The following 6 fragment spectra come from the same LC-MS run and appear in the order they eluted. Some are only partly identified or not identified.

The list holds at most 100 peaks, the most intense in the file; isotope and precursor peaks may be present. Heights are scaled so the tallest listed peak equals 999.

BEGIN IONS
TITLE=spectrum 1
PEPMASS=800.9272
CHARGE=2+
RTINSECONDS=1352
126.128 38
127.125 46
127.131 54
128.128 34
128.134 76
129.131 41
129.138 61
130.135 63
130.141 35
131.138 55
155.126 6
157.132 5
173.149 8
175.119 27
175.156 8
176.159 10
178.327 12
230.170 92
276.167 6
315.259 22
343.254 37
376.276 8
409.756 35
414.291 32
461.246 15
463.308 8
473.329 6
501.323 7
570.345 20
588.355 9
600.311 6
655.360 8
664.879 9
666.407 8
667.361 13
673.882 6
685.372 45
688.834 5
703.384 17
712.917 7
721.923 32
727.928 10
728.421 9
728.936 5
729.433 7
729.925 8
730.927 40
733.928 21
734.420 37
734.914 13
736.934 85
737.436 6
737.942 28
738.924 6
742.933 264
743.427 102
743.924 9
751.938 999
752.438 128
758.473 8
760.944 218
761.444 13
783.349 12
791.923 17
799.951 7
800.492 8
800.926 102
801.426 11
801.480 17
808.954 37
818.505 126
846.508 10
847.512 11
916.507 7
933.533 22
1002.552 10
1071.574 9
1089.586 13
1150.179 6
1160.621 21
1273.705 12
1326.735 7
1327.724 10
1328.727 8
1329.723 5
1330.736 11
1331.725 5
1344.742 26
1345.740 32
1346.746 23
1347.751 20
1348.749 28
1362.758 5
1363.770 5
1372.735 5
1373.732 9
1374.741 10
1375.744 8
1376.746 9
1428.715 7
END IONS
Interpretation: [+229.1629]-LAS[+79.9663]SDK[+229.1629]GQTR (prob. 0.55); [+229.1629]-LASS[+79.9663]DK[+229.1629]GQTR (prob. 0.40)
Positional isomers that this scan does not fully resolve.
What each peak is, taking the likeliest candidate:
mz,ion
126.128,tag reporter
127.125,tag reporter
127.131,tag reporter
128.128,tag reporter
128.134,tag reporter
129.131,tag reporter
129.138,tag reporter
130.135,tag reporter
130.141,tag reporter
131.138,tag reporter
175.119,y1
230.170,cleaved tag
276.167,y2
315.259,a1
343.254,b1
409.756,y5^2+
414.291,b2
461.246,y4
570.345,b4-98
664.879,b9-98^2+
685.372,b5-98
751.938,parent-98^2+
752.438,parent-98^2+ iso1
783.349,b5
791.923,parent-18^2+
800.926,parent^2+
801.426,parent^2+ iso1
818.505,y5
916.507,y6-17
933.533,y6
1002.552,y7-18
1089.586,y8-98
1160.621,y9-98

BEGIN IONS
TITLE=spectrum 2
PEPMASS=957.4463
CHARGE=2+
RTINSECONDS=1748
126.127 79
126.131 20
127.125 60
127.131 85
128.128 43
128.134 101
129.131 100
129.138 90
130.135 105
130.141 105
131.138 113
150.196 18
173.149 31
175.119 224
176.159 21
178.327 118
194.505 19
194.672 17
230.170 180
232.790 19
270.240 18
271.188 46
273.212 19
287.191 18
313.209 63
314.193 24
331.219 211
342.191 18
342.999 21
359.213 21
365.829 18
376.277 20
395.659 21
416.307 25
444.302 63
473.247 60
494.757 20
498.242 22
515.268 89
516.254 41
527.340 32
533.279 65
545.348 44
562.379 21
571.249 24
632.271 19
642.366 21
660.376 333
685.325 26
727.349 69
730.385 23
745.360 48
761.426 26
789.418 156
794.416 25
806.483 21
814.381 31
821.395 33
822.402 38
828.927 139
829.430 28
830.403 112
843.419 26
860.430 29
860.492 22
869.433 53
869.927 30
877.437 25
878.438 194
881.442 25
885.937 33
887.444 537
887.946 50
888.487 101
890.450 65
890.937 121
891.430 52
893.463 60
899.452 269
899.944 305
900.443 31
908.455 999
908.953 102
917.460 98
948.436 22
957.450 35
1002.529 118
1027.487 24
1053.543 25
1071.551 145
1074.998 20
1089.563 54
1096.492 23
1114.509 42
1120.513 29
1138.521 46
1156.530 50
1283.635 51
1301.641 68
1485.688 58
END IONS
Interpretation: [+229.1629]-TLTDEVNS[+79.9663]PDSDRR (prob. 0.95)
What each peak is:
mz,ion
126.127,tag reporter
126.131,tag reporter
127.125,tag reporter
127.131,tag reporter
128.128,tag reporter
128.134,tag reporter
129.131,tag reporter
129.138,tag reporter
130.135,tag reporter
130.141,tag reporter
131.138,tag reporter
175.119,y1
230.170,cleaved tag
313.209,y2-18
314.193,y2-17
331.219,b1
416.307,a2
444.302,b2
515.268,y4-18
516.254,y4-17
527.340,b3-18
533.279,y4
545.348,b3
571.249,internal PDSDR
642.366,b4-18
660.376,b4
727.349,y6-18
745.360,y6
761.426,a5
789.418,b5
814.381,y7-98
821.395,b13-98^2+
860.492,a6
888.487,b6
908.455,parent-98^2+
908.953,parent-98^2+ iso1
948.436,parent-18^2+
957.450,parent^2+
1002.529,b7
1027.487,y9-98
1071.551,b8-98
1156.530,y10-98
1283.635,b10-98
1485.688,b12-98

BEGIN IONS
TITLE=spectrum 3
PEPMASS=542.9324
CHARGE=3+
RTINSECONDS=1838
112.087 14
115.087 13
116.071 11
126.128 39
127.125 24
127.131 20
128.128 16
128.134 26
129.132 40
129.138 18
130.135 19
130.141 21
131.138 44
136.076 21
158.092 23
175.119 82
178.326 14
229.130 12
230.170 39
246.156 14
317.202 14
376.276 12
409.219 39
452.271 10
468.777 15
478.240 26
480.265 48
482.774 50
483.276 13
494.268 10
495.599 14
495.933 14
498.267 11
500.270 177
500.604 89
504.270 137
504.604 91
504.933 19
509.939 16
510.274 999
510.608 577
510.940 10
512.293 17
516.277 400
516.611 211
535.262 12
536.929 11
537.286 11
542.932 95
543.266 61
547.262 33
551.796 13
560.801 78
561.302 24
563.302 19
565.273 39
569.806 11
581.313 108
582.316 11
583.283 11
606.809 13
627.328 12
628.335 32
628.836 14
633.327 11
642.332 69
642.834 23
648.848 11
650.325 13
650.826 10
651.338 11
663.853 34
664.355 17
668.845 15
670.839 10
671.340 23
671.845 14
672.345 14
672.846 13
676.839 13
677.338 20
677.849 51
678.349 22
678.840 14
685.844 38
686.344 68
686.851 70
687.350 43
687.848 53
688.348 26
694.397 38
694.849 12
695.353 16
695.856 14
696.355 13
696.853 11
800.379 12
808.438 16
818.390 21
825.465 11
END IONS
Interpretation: [+229.1629]-SYTLNRSS[+79.9663]YAR (prob. 0.80); [+229.1629]-SYTLNRS[+79.9663]SYAR (prob. 0.20)
Positional isomers that this scan does not fully resolve.
What each peak is, taking the likeliest candidate:
mz,ion
112.087,immonium R-17
126.128,tag reporter
127.125,tag reporter
127.131,tag reporter
128.128,tag reporter
128.134,tag reporter
129.132,tag reporter
129.138,tag reporter
130.135,tag reporter
130.141,tag reporter
131.138,tag reporter
136.076,immonium Y
158.092,y1-17
175.119,y1
229.130,y2-17
230.170,cleaved tag
246.156,y2
317.202,b1
409.219,y3
452.271,a2
478.240,y4-98
480.265,b2
482.774,b6^2+
483.276,b6^2+ iso1
510.274,parent-98^3+
510.608,parent-98^3+ iso1
510.940,parent-98^3+ iso2
536.929,parent-18^3+
542.932,parent^3+
543.266,parent^3+ iso1
560.801,b8-98^2+
561.302,b8-98^2+ iso1
563.302,b3-18
565.273,y5-98
581.313,b3
582.316,b3 iso1
606.809,y10-98^2+
642.332,b9-98^2+
642.834,b9-98^2+ iso1
677.849,b10-98^2+
678.349,b10-98^2+ iso1
694.397,b4
808.438,b5

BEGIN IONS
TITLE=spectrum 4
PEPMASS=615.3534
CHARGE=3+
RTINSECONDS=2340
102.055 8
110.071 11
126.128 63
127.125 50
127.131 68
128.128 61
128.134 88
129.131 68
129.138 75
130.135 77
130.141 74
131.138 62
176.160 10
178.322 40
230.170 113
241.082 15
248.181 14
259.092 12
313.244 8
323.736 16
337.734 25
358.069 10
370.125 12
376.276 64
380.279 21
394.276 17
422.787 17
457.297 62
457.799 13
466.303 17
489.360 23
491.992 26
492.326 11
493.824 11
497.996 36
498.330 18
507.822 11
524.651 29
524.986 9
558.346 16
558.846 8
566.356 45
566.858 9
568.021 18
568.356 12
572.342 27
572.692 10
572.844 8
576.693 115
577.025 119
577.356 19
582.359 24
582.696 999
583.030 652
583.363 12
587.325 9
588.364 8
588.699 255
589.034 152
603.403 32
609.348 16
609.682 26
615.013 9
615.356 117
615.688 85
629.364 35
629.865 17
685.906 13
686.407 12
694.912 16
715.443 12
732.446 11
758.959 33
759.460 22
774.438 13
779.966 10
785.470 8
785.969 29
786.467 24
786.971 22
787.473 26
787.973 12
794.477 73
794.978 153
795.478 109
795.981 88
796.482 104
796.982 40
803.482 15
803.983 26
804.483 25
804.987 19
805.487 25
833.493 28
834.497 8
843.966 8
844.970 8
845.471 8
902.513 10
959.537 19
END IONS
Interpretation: [+229.1629]-SK[+229.1629]IGS[+79.9663]TENLK[+229.1629] (prob. 0.95)
What each peak is:
mz,ion
102.055,immonium E
126.128,tag reporter
127.125,tag reporter
127.131,tag reporter
128.128,tag reporter
128.134,tag reporter
129.131,tag reporter
129.138,tag reporter
130.135,tag reporter
130.141,tag reporter
131.138,tag reporter
230.170,cleaved tag
337.734,b2^2+
376.276,y1
394.276,b3^2+
422.787,b4^2+
457.297,b5-98^2+
457.799,b5-98^2+ iso1
489.360,y2
507.822,b6-98^2+
572.342,b7-98^2+
572.844,b7-98^2+ iso1
582.696,parent-98^3+
583.030,parent-98^3+ iso1
583.363,parent-98^3+ iso2
603.403,y3
609.348,parent-18^3+
609.682,parent-17^3+
615.356,parent^3+
615.688,parent^3+ iso1
629.364,b8-98^2+
629.865,b8-98^2+ iso1
685.906,b9-98^2+
686.407,b9-98^2+ iso1
715.443,y9-98^2+
732.446,y4
833.493,y5
834.497,y5 iso1
902.513,y6-98
959.537,y7-98

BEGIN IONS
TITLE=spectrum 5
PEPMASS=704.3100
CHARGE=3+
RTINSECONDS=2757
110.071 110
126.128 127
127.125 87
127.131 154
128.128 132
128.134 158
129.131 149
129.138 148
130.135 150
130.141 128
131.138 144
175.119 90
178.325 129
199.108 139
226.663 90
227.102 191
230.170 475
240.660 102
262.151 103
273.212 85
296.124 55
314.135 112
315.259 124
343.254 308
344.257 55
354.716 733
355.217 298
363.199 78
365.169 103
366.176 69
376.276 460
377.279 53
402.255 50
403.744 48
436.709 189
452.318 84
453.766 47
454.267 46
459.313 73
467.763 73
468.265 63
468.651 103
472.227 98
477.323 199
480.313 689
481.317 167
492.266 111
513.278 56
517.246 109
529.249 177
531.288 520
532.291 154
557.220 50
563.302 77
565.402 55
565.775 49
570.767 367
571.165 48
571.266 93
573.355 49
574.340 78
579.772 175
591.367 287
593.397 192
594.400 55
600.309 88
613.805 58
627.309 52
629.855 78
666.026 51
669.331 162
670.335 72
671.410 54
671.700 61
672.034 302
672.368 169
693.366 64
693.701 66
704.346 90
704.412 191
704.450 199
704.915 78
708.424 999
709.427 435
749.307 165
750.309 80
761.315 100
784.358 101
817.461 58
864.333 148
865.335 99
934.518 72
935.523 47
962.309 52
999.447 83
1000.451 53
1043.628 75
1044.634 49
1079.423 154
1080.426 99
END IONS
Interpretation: [+229.1629]-IHIDPESQDC[+45.9877]S[+79.9663]PATSR (prob. 0.99)
What each peak is:
mz,ion
110.071,immonium H
126.128,tag reporter
127.125,tag reporter
127.131,tag reporter
128.128,tag reporter
128.134,tag reporter
129.131,tag reporter
129.138,tag reporter
130.135,tag reporter
130.141,tag reporter
131.138,tag reporter
175.119,y1
199.108,internal PE-28
227.102,internal PE
230.170,cleaved tag
240.660,b2^2+
262.151,y2
296.124,internal PES-18
314.135,internal PES
315.259,a1
343.254,b1
344.257,b1 iso1
354.716,b4^2+
355.217,b4^2+ iso1
363.199,y3
366.176,internal HID
452.318,a2
467.763,b6^2+
468.265,b6^2+ iso1
480.313,b2
481.317,b2 iso1
513.278,y5-18
531.288,y5
532.291,y5 iso1
557.220,internal PESQD
565.402,a3
593.397,b3
594.400,b3 iso1
600.309,y6-98
708.424,b4
709.427,b4 iso1
749.307,y7-98
750.309,y7-98 iso1
864.333,y8-98
865.335,y8-98 iso1
934.518,b6
935.523,b6 iso1
962.309,y8
1079.423,y10-98
1080.426,y10-98 iso1

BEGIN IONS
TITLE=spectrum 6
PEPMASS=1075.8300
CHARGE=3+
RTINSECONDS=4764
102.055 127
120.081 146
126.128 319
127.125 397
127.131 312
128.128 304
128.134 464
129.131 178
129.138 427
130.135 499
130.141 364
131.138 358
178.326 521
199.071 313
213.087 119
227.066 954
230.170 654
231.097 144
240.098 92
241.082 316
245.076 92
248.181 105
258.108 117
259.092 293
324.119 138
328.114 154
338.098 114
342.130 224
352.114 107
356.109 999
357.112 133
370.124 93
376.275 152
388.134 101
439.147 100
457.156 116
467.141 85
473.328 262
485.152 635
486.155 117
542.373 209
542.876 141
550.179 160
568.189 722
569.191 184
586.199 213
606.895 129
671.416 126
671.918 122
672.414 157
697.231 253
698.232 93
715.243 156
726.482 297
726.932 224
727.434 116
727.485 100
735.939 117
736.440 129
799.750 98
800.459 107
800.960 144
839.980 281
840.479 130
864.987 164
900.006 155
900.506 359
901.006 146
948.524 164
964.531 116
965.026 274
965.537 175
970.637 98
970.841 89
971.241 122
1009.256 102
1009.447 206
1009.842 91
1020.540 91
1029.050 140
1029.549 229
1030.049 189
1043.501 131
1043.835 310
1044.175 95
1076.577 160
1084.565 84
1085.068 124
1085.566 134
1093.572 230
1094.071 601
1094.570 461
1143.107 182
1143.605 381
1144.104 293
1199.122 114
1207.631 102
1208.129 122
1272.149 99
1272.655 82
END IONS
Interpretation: [+42.0106]-S[+79.9663]DEETEQVEEEAQEEEEK[+229.1629]PRPK[+229.1629] (prob. 0.98)
What each peak is:
mz,ion
102.055,immonium E
126.128,tag reporter
127.125,tag reporter
127.131,tag reporter
128.128,tag reporter
128.134,tag reporter
129.131,tag reporter
129.138,tag reporter
130.135,tag reporter
130.141,tag reporter
131.138,tag reporter
227.066,b2-98
230.170,cleaved tag
356.109,b3-98
357.112,b3-98 iso1
370.124,internal EEE-18
376.275,y1
388.134,internal EEE
473.328,y2
485.152,b4-98
486.155,b4-98 iso1
542.373,y5^2+
542.876,y5^2+ iso1
586.199,b5-98
606.895,y6^2+
671.416,y7^2+
671.918,y7^2+ iso1
672.414,y7^2+ iso2
715.243,b6-98
726.482,y4
726.932,y8-18^2+
727.434,y8-18^2+ iso1
727.485,y4 iso1
735.939,y8^2+
736.440,y8^2+ iso1
800.459,y9^2+
800.960,y9^2+ iso1
900.006,y11^2+
964.531,y12^2+
1020.540,y13-17^2+
1029.050,y13^2+
1029.549,y13^2+ iso1
1030.049,y13^2+ iso2
1084.565,y14-18^2+
1085.068,y14-18^2+ iso1
1085.566,y14-18^2+ iso2
1093.572,y14^2+
1143.107,y15^2+
1143.605,y15^2+ iso1
1144.104,y15^2+ iso2

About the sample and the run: The sample is from Mus musculus. Sample details: strain: C57BL/6J; material: quadriceps muscle; extract: TiO2 phosphopeptide enrichment (acetyl-lysine flow-through); sex: male; mixed groups: young, aged, aged + Corylin, pooled reference. Proteins were digested with trypsin. Recorded on Orbitrap Fusion Lumos.